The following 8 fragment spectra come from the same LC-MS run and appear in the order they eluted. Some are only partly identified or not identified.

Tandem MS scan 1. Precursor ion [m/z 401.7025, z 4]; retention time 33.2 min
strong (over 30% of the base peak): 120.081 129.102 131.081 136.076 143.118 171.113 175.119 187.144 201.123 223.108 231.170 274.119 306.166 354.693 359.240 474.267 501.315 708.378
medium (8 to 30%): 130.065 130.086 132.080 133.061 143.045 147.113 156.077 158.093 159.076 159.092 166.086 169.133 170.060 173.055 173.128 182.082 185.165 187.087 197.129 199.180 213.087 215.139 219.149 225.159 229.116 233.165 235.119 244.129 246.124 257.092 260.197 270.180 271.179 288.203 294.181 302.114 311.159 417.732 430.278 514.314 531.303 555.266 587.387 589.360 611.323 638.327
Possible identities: {"GTSYKDLMPHDLAR": "high, 90%"}
Peak identities:
131.08: a2
136.08: imm(Y)
158.09: y1-NH3
159.08: b2
175.12: y1
306.17: y5++
354.69: y6++
359.24: y3
474.27: y4
611.32: y5
708.38: y6

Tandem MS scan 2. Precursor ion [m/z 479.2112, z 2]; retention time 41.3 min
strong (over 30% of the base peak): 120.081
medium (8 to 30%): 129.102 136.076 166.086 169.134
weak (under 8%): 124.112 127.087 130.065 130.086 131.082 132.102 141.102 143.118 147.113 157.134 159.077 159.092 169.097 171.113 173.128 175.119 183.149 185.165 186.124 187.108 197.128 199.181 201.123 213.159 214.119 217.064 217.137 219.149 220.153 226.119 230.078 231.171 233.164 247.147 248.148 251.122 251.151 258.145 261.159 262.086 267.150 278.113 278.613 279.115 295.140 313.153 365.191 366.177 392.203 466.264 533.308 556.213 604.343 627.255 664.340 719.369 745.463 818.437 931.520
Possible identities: {"M(ox)NPQSAFF": "very low, 30%"}
Peak identities:
120.08: imm(F)
166.09: y1
262.09: b2
295.14: b3-CH4SO
313.15: y2
556.21: b5-H2O
627.26: b6-H2O

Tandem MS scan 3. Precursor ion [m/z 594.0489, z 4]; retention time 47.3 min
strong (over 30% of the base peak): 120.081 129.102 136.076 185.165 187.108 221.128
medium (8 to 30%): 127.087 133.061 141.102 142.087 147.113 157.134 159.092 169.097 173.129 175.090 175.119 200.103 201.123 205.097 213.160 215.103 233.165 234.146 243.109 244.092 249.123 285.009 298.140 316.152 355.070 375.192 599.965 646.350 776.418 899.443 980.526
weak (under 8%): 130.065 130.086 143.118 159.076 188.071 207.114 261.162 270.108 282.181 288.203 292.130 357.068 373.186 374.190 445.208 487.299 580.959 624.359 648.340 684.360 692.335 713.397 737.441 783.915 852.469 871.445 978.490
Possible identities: {"DVTFIGPDTHAIQAMGDKIESK": "high, 90%"}
Peak identities:
120.08: imm(F)
129.10: y1-H2O
130.09: y1-NH3
147.11: y1
187.11: a2
215.10: b2
234.15: y2
270.11: internal-GPD
298.14: b3-H2O
316.15: b3
445.21: b4-H2O
580.96: y16+++
599.97: y17+++
776.42: y7
899.44: y17++
978.49: y9

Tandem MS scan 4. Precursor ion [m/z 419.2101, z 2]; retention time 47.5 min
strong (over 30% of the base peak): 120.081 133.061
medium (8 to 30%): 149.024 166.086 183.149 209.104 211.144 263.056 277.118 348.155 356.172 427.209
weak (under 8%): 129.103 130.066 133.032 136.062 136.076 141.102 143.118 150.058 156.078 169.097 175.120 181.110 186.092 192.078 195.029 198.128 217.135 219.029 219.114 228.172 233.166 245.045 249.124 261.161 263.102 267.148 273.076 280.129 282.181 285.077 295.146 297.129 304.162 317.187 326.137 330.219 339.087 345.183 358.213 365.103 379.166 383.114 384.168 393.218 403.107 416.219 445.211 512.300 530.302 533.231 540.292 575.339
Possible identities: {"FEAPLFN": "high, 95%"}
Peak identities:
120.08: imm(F)
133.06: y1
141.10: internal-AP-CO
169.10: internal-AP
183.15: internal-PL-CO
211.14: internal-PL
233.17: internal-LF-CO
249.12: a2
261.16: internal-LF
263.10: y2-NH3
277.12: b2
280.13: y2
282.18: internal-APL
348.16: b3
358.21: internal-PLF
393.22: y3
445.21: b4

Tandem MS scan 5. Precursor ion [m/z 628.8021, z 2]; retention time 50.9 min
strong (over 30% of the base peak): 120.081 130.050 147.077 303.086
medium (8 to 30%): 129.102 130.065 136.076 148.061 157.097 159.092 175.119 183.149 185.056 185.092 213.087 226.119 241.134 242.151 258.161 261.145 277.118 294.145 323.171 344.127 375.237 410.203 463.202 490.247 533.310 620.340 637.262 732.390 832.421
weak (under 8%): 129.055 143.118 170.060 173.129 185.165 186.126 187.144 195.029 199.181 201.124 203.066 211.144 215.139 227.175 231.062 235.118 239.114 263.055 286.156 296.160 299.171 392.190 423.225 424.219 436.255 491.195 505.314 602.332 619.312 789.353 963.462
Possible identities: {"ELQNFLSMFQ": "very low, 30%"}
Peak identities:
120.08: imm(F)
130.05: y1-NH3
147.08: y1
215.14: a2
277.12: y2-NH3
294.15: y2
832.42: b7
963.46: b8

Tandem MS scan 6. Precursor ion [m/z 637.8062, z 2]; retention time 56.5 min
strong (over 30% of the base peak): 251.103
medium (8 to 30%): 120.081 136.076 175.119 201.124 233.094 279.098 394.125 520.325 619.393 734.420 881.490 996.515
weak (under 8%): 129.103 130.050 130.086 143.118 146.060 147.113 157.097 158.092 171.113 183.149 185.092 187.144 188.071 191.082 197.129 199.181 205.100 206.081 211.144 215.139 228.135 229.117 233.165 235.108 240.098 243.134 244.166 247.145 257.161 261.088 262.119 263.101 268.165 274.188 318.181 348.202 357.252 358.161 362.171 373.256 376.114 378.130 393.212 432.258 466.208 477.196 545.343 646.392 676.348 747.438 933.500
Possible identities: {"DYDFDVFVVR": "very high, 99%"}
Peak identities:
120.08: imm(F)
136.08: imm(Y)
158.09: y1-NH3
175.12: y1
235.11: internal-DF-CO
247.15: internal-VF
251.10: a2
257.16: y2-NH3
261.09: b2-H2O
263.10: internal-DF
274.19: y2
279.10: b2
362.17: internal-FDV
373.26: y3
376.11: b3-H2O
378.13: internal-DFD
394.13: b3
477.20: internal-DFDV
520.33: y4
619.39: y5
734.42: y6
881.49: y7
996.52: y8

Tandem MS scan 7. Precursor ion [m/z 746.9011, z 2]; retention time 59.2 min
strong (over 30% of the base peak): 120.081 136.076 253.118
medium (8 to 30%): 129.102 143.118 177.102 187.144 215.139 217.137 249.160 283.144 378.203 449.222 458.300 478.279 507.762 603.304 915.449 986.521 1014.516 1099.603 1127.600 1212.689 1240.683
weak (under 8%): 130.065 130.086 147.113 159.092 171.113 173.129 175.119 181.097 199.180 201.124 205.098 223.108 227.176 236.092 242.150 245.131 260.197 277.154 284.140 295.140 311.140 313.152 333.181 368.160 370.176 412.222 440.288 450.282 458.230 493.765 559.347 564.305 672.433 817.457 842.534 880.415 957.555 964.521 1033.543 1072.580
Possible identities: {"RYPWPTNVLLYA": "moderate, 70%"}
Peak identities:
136.08: imm(Y)
159.09: imm(W)
253.12: y2
295.14: internal-PTN-H2O
313.15: internal-PTN
412.22: internal-PTNV
440.29: internal-NVLL
449.22: b7-H2O++
458.23: b7++
507.76: b8++
564.31: b9++
603.30: b4
915.45: b7
986.52: a8
1014.52: b8
1099.60: a9
1127.60: b9
1212.69: a10
1240.68: b10

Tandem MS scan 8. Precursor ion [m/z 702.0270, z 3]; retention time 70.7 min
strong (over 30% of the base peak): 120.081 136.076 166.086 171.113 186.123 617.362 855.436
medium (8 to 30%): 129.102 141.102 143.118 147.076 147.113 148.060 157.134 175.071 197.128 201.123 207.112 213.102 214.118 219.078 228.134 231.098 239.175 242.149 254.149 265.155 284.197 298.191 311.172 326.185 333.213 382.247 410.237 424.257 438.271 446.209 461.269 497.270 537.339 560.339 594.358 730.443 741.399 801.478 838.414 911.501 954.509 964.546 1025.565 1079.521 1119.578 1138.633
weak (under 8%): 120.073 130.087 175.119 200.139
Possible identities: {"SSYTELQSIMYALGVGASVK": "high, 90%"}
Peak identities:
129.10: y1-H2O
130.09: y1-NH3
136.08: imm(Y)
147.08: a2
147.11: y1
175.07: b2
214.12: internal-GVG
228.13: internal-VGA
242.15: internal-ALG
333.21: y3
461.27: y5
560.34: y6
617.36: y7
730.44: y8
801.48: y9
964.55: y10

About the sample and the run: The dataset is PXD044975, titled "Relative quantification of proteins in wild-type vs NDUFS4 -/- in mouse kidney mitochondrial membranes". Sampled organism(s): Mus musculus. Sample conditions: material: kidney mitochondrial membranes; genotype: wild type; health: healthy; time: age 4-5 weeks. The peptides result from digestion with trypsin. Setup: Q Exactive HF, HCD.